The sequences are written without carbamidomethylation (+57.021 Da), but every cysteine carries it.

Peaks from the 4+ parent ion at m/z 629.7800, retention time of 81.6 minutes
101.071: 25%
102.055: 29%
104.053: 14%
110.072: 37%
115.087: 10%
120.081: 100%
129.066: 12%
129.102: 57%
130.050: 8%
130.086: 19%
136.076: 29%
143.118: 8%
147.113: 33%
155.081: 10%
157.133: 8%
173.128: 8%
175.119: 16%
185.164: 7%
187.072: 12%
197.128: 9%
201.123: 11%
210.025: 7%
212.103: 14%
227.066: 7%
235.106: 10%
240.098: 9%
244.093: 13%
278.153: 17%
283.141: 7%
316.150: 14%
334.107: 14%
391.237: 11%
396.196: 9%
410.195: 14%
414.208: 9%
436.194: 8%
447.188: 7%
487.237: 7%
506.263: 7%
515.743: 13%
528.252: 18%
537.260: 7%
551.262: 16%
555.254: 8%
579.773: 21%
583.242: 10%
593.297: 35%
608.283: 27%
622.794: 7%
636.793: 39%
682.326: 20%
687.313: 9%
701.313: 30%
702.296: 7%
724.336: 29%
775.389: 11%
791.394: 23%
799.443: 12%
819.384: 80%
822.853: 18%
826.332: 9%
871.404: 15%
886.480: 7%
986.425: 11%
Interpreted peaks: {"y(1) +K": 147.11, "y(2) +M": 278.15, "y(3) +L": 391.24, "y(4) +D": 506.26, "y(5) +S": 593.30, "y(6) +M": 724.34, "y(7) +F": 871.40, "y(8) +D": 986.43, "b(3) +RQE": 414.21, "b(4) +N": 528.25, "b(6) +PG": 682.33, "b(7) +H": 819.38, "b(7)++": 410.20, "b(9)++ +PG": 487.24, "b(10)++ +G": 515.74, "b(11)++ +A": 551.26, "b(12)++ +G": 579.77, "b(13)++ +G": 608.28, "b(14)++ +G": 636.79, "b(15)++ +E": 701.31, "b(17)++ +QD": 822.85, "y(1)-H2O": 129.10, "y(1)-NH3": 130.09, "b(3)-H2O": 396.20, "a(7)": 791.39, "internal-GA": 129.07, "internal-PG": 155.08, "internal-GE": 187.07, "internal-NP": 212.10, "internal-EN": 244.09, "internal-PGGA": 283.14, "internal-SDL": 316.15, "internal-MSD": 334.11, "internal-MSDL": 447.19, "immonium Q": 101.07, "immonium E": 102.06, "immonium M": 104.05, "immonium H": 110.07, "immonium F": 120.08}
Peptide call: RQENPGHPGGAGGGEQDFMSDLMK with an M+1 precursor
ID confidence: 80%
Runners-up: RQENPGHPGGAGGGEQ[Deamidated]DFMSDLMK, probability 10%
Deamidation and a 13C precursor both add about 1 Da.
Taxon: Homo sapiens
Neutral mass: 2515.091 Da (M+1 peak)

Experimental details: The biological source of the sample is Homo sapiens. Conditions of this sample: material: peripheral blood mononuclear cells; treatment: untreated control; extract: cytoplasmic proteins; method: LC-MS/MS, Q Exactive. The enzyme used for digestion was trypsin. Fragment ions were generated by HCD.